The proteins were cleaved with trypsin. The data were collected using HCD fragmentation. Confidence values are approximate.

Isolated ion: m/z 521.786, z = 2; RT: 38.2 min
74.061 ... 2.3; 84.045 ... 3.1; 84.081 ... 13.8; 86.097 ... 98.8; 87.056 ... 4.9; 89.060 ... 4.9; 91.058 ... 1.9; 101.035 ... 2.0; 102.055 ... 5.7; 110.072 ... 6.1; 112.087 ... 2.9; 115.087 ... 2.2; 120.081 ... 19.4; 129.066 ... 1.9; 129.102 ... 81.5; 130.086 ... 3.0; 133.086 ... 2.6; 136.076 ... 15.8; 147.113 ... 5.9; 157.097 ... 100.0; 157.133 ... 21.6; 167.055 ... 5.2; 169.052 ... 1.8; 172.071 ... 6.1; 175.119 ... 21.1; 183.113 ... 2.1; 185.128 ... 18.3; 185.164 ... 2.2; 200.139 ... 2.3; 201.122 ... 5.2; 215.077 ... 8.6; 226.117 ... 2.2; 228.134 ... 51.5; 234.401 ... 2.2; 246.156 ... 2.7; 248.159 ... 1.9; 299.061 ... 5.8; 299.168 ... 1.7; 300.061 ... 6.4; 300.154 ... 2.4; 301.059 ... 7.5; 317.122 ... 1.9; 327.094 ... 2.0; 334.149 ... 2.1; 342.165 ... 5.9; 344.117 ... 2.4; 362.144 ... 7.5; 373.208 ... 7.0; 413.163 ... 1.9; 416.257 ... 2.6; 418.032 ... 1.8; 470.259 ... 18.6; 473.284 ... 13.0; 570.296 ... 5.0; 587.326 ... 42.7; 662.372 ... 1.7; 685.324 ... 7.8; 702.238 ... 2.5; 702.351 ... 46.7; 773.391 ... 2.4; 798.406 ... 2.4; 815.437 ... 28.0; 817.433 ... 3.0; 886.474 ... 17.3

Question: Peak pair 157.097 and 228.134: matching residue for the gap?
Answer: That is a gap of 71.037, so it matches alanine (A) (residue mass 71.037).

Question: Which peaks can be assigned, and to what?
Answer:
m/z 175.12: y1
m/z 246.16: y2
m/z 416.26: y4
m/z 473.28: y5
m/z 587.33: y6
m/z 702.35: y7
m/z 815.44: y8
m/z 886.47: y9
m/z 157.10: b1
m/z 228.13: b2
m/z 685.32: y7-NH3
m/z 798.41: y8-NH3
m/z 129.10: a1
m/z 200.14: a2
m/z 157.13: int(AL-CO)
m/z 172.07: int(NG)
m/z 185.13: int(AL)
m/z 300.15: int(ALD)
m/z 344.12: int(DNGG)
m/z 86.10: imm L/I
m/z 87.06: imm N
m/z 112.09: imm R-NH3

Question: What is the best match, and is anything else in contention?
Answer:
1. (carb)-LALDNGGLAR (confident)